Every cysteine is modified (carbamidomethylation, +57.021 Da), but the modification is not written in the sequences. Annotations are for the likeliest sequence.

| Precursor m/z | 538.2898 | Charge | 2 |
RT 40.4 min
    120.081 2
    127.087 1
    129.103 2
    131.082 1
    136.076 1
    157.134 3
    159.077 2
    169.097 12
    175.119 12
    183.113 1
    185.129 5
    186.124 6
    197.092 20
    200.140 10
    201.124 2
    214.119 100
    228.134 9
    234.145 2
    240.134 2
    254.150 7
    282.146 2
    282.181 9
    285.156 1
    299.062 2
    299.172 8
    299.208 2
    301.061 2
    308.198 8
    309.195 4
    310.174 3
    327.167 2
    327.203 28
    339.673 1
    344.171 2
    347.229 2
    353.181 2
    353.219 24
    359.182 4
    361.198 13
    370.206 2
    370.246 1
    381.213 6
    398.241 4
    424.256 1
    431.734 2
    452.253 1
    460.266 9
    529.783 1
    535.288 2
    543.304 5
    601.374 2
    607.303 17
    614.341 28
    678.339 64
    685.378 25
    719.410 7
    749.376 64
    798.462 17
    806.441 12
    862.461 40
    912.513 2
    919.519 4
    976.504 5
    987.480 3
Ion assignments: 157.134 internal-LA-CO | 175.119 y1 | 185.129 internal-LA | 186.124 a2 | 197.092 b2-NH3 | 200.140 internal-NL-CO | 214.119 b2 | 228.134 internal-NL | 299.172 internal-NLA | 299.208 a3 | 309.195 b3-H2O | 310.174 b3-NH3 | 327.203 b3 | 339.673 y5^2+ | 344.171 y2-NH3 | 361.198 y2 | 370.206 internal-NLAA | 370.246 a4 | 381.213 b4-NH3 | 398.241 b4 | 431.734 y7^2+ | 452.253 b5-NH3 | 460.266 y3 | 543.304 y4-CH4SO | 607.303 y4 | 614.341 y5-CH4SO | 678.339 y5 | 685.378 y6-CH4SO | 749.376 y6 | 798.462 y7-CH4SO | 862.461 y7 | 976.504 y8
Top candidate: VNLAAM[+15.9949]VWR [almost certain]
Modified residues: oxidation on M6
Mass error: +0.6 ppm
Species: Homo sapiens
Order taken from the database: none

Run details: Source organism: Homo sapiens. The enzyme used for digestion was trypsin. Precursors were fragmented using HCD.